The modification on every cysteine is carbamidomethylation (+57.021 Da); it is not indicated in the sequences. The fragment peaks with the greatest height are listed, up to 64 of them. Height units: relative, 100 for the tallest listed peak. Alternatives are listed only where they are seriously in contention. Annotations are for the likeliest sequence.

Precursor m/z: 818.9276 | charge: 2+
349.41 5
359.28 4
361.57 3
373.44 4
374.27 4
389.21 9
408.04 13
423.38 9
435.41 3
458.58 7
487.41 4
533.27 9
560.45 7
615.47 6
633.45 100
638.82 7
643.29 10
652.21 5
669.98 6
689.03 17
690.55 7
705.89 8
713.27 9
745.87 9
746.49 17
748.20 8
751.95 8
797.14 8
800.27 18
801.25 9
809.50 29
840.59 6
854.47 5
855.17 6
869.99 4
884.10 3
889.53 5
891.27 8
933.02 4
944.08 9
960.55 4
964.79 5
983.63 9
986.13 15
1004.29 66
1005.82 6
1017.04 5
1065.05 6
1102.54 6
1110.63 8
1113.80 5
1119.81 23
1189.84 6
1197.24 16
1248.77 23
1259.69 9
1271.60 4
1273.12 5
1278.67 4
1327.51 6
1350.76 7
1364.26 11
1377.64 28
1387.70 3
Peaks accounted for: 423.38 y3 | 633.45 y5 | 746.49 y6 | 889.53 y7 | 1119.81 y9 | 560.45 y9^2 | 1248.77 y10 | 689.03 y11^2 | 389.21 b3 | 748.20 b6 | 891.27 b7 | 1377.64 b11 | 1102.54 y9-17 | 1004.29 b8 or y8
Interpretation: LFQEDDE[Methyl]IPLYLK - 0.85
Molecular formula: C77H117N15O24; Error: +0.6 ppm; Explained intensity: 47%; Backbone bonds with an ion: 8 of 12; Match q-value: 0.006; From protein: Cytochrome c oxidase subunit 7A2, mitochondrial (COX7A2, P14406); Species: Homo sapiens; Neutral mass: 1635.841 Da

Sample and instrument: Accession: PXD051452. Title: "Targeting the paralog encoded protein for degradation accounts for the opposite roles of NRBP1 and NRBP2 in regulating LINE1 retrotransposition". In terms of species, the sample is from Homo sapiens. Sample details: strain: MCF-7; material: cells; extract: immunoprecipitate, in-gel trypsin digest. Proteins were cut into peptides with trypsin. Low-resolution MS/MS; allow 0.5 m/z on fragment masses.